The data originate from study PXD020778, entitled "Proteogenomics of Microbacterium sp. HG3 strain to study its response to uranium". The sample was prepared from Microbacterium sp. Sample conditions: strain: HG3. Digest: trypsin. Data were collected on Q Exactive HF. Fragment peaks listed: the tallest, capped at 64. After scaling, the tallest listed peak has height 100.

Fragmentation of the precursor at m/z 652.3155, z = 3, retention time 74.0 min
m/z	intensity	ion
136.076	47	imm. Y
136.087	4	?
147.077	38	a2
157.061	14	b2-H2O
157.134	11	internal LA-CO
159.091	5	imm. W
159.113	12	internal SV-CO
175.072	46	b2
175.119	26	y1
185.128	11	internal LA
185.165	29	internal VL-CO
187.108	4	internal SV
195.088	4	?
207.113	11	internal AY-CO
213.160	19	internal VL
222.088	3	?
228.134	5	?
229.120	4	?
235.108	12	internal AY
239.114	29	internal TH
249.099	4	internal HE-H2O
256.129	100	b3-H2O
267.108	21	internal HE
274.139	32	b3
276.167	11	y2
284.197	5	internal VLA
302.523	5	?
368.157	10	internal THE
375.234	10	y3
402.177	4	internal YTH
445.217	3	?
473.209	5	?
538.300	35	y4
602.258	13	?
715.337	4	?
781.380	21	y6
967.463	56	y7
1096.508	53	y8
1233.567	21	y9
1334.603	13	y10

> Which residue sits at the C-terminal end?
Arginine (R).

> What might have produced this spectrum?
  SSVLAYTHEWQDYVTR 0.99

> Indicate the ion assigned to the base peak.
The signal at m/z 256.129 is annotated b3-H2O: the first 3 residues (SSV), charge 1+ after loss of water.